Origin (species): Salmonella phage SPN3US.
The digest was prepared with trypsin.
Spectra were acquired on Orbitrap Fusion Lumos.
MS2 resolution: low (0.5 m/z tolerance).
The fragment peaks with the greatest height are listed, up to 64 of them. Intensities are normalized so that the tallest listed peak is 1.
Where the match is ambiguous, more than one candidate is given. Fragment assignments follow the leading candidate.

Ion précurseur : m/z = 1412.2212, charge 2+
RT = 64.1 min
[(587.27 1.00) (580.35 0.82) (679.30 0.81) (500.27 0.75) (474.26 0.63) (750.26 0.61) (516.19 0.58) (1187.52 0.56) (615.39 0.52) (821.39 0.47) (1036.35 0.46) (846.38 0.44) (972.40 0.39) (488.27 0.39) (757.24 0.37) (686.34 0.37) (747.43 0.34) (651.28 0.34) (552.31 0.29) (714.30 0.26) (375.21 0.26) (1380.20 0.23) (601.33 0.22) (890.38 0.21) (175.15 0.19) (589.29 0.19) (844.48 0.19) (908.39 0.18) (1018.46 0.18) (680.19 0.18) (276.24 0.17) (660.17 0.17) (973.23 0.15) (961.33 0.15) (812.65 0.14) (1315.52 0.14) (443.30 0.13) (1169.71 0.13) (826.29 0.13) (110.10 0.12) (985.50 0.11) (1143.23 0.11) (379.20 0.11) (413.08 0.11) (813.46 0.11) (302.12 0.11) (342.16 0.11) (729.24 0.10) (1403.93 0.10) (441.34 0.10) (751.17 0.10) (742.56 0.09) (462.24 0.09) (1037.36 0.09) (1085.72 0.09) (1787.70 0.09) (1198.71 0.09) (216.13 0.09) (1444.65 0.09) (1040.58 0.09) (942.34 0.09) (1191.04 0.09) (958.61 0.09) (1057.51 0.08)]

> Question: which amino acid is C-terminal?
Lysine, written K.

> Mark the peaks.
110.10 (imm(H)), 276.24 (y2), 375.21 (y3), 443.30 (b4), 474.26 (y4), 552.31 (a5), 580.35 (b5), 589.29 (y5), 651.28 (a6), 679.30 (b6), 680.19 (b6 isotope), 747.43 (y7), 750.26 (b7), 751.17 (b7 isotope), 821.39 (b8), 846.38 (y8), 890.38 (b9-18), 908.39 (b9), 958.61 (y17^2+), 961.33 (y9), 1018.46 (b10-18), 1036.35 (b10), 1037.36 (b10 isotope), 1187.52 (y11), 1191.04 (y22^2+), 1315.52 (y12)

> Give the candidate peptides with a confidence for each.
[Gln->pyro-Glu]-QLAM[Oxidation]HVAASKPEFVKPEDVSADVVEK
Estimated confidence: 99%

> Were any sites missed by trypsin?
None.

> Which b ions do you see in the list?
b4, b5, b6, b7, b8, b9 and b10.